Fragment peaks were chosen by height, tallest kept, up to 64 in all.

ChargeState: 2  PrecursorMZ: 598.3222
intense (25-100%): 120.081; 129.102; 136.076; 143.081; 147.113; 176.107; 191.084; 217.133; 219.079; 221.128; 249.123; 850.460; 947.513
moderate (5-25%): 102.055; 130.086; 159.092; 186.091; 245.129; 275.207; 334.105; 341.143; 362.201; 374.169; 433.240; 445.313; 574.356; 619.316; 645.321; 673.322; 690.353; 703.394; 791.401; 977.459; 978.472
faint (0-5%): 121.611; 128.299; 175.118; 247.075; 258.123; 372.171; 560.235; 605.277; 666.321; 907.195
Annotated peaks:
y1 +K: 147.113
y2 +K: 275.207
y4 +GI: 445.313
y5 +E: 574.356
y6 +E: 703.394
y7 +F: 850.460
y8 +P: 947.513
b2 +FT: 249.123
y1-H2O: 129.102
y1-NH3: 130.086
a2: 221.128
internal PFE: 374.169
internal PFEEG: 560.235
internal PFEEGI: 673.322
imm E: 102.055
imm F: 120.081
Peptide call: FTPFEEGIKK (secure, 99%)
Formula: C57H86N12O16
Mass error: +1.1 ppm
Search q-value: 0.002
Source protein: GDP-L-fucose synthase (PCOR1329_LOCUS82281, A0ABN9Y4F7)
Residues: 293-302

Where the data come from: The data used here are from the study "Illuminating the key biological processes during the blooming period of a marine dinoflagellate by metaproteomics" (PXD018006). The sample derives from Prorocentrum donghaiense. Proteins were digested with trypsin. Tandem mass spectra were obtained on Q Exactive HF by means of HCD fragmentation.